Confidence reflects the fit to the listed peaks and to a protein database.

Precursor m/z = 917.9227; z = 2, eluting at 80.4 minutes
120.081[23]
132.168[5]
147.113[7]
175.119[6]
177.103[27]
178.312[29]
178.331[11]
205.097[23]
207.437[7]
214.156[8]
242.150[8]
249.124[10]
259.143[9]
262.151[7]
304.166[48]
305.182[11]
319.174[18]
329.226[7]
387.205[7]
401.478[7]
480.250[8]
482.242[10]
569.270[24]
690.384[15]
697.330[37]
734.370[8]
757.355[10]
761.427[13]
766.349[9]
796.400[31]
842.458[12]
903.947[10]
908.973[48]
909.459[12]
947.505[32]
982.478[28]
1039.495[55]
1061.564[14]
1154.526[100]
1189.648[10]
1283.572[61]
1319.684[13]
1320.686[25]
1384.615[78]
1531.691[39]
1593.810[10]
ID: GFVFTEN[+0.9840]GWVQSYGSR, probability 99%
Mods: deamidation on N7
Elemental formula: C84H115N21O26
Error: -0.7 ppm
Explained intensity: 64%
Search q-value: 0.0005
Annotation: 120.081 = Imm-F, 175.119 = y1, 177.103 = a2, 205.097 = b2, 249.124 = int FT, 262.151 = y2, 304.166 = b3, 319.174 = y3, 482.242 = y4, 569.270 = y5, 697.330 = y6, 766.349 = y13^2+, 796.400 = y7, 982.478 = y8, 1039.495 = y9, 1154.526 = y10, 1283.572 = y11, 1384.615 = y12, 1531.691 = y13

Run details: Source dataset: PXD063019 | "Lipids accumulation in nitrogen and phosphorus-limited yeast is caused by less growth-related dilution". Species in the dataset: Yarrowia lipolytica and Rhodotorula toruloides. Conditions of this sample: strain: IFO0880; material: cells; method: label-free data-dependent acquisition, Orbitrap Fusion Lumos. The sample was digested using trypsin. Acquired with HCD fragmentation.